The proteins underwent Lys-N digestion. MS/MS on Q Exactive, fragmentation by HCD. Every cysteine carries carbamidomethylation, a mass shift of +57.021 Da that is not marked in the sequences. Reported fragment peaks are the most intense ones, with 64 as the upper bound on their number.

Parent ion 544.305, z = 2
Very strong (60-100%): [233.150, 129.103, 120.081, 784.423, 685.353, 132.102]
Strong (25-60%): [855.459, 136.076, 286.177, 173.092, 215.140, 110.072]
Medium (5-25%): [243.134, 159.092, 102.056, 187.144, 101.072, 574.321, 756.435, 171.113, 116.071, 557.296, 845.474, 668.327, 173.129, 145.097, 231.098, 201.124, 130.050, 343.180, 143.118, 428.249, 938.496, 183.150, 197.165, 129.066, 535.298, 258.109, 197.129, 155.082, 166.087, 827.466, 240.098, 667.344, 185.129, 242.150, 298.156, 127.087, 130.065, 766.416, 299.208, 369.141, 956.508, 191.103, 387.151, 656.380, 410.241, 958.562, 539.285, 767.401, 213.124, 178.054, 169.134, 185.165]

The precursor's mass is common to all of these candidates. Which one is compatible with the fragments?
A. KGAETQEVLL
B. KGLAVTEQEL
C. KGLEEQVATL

C, peptide KGLEEQVATL. Matched b and y ions: 2 for A, 4 for B and 10 for C.

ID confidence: secure, 99%
Ion assignments:
132.10 y1 +L
233.15 y2 +T
299.21 b3 +KGL
428.25 b4 +E
557.30 b5 +E
685.35 b6 +Q
343.18 b6²⁺
784.42 b7 +V
855.46 b8 +A
956.51 b9 +T
215.14 y2-H2O
286.18 y3-H2O
410.24 b4-H2O
539.29 b5-H2O
667.34 b6-H2O
668.33 b6-NH3
766.42 b7-H2O
767.40 b7-NH3
938.50 b9-H2O
827.47 a8
535.30 precursor-H2O²⁺
143.12 int(GL-CO)
145.10 int(AT-CO)
155.08 int(AT-H2O)
171.11 int(GL)
173.09 int(AT)
240.10 int(EQ-H2O)
243.13 int(LE)
258.11 int(EQ)
369.14 int(EEQ-H2O)
387.15 int(EEQ)
101.07 Imm-Q
102.06 Imm-E